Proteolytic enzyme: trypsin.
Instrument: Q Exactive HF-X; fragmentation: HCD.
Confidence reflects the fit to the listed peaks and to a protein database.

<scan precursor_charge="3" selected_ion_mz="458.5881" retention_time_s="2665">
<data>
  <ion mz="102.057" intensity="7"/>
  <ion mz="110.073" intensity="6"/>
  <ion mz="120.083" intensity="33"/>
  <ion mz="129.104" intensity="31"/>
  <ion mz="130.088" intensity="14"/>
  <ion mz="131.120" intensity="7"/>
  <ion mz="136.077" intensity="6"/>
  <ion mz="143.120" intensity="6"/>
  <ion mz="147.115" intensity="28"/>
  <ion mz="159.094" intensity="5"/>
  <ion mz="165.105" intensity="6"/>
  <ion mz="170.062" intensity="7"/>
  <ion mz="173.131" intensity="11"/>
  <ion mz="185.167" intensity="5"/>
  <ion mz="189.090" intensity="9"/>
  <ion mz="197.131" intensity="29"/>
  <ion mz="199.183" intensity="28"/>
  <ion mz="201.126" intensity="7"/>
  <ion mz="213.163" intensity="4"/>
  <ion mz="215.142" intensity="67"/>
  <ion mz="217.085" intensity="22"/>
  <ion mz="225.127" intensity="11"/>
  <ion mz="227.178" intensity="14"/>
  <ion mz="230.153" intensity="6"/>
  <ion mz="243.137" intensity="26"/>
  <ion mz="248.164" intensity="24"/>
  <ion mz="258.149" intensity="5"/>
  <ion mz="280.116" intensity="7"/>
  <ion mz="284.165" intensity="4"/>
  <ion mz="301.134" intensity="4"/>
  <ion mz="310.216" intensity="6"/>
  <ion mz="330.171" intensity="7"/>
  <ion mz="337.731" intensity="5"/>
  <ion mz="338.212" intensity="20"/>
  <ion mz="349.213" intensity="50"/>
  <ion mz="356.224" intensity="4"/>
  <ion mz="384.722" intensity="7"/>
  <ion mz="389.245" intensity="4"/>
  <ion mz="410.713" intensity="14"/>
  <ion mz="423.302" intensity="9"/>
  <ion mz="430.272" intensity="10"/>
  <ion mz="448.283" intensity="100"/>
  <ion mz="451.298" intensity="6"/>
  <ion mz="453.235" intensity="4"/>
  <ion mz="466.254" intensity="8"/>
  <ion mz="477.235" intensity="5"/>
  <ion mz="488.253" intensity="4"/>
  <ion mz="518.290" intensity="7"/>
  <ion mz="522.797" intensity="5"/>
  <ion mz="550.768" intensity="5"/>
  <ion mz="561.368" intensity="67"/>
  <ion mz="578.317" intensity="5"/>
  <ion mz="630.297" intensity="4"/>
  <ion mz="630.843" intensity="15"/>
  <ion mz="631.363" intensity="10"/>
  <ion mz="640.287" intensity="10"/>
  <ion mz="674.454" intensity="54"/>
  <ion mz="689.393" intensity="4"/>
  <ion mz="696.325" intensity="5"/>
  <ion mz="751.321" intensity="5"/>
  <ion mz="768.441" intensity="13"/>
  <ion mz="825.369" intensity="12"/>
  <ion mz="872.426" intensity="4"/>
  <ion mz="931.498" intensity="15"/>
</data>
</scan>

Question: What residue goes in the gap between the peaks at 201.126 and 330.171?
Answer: For a gap of 129.045, the match is glutamate (E), with residue mass 129.043.

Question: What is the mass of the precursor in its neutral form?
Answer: It comes to 1372.742 Da, via (m/z − 1.00728) × 3.

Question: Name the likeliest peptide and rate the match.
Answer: ISEIYHIELEK (confidence 99%)

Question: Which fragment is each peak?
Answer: 102.057 is immonium E, 110.073 is immonium H, 129.104 is y(1)-18, 130.088 is y(1)-17, 136.077 is immonium Y, 147.115 is y(1), 173.131 is a(2), 201.126 is b(2), 258.149 is y(2)-18, 330.171 is b(3), 384.722 is y(6)^2, 389.245 is y(3), 466.254 is y(7)^2, 518.290 is y(4), 522.797 is y(8)^2, 578.317 is y(9)-18^2, 768.441 is y(6), 931.498 is y(7)